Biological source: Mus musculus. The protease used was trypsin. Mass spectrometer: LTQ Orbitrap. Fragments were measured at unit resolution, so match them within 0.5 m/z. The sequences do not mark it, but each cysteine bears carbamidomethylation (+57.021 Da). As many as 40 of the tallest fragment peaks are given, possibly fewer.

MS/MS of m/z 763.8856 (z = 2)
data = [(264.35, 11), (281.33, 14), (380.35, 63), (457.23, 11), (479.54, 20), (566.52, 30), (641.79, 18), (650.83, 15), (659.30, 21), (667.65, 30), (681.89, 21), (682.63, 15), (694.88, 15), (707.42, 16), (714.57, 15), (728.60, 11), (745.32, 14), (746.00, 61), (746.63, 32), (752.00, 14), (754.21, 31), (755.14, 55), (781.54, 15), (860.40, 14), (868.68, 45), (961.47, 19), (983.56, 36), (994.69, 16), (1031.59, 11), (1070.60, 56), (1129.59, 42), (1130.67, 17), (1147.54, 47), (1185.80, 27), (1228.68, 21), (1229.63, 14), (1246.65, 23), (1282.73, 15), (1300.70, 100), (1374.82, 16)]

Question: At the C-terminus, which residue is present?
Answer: Residue: lysine (K).

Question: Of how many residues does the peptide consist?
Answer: Its length is 14 residues.

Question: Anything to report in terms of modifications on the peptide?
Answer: Reportable modification: yes; a heavy SILAC label on K14.

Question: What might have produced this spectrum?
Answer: ILDDSDSNTSVVQK[Label:13C(6)] [99%]

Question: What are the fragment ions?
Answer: 264.35 y2-NH3 | 281.33 y2 | 380.35 y3 | 457.23 b4 | 479.54 y4 | 566.52 y5 | 650.83 y12^2+ | 659.30 b6 | 667.65 y6 | 707.42 y13^2+ | 746.63 b7 | 755.14 precursor-H2O^2+ | 781.54 y7 | 860.40 b8 | 868.68 y8 | 961.47 b9 | 983.56 y9 | 1031.59 b10-NH3 | 1070.60 y10 | 1129.59 b11-H2O | 1147.54 b11 | 1185.80 y11 | 1228.68 b12-H2O | 1246.65 b12 | 1282.73 y12-H2O | 1300.70 y12 | 1374.82 b13

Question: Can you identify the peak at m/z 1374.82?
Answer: m/z 1374.82 is labelled b13, which refers to the first 13 residues (ILDDSDSNTSVVQ), charge 1+.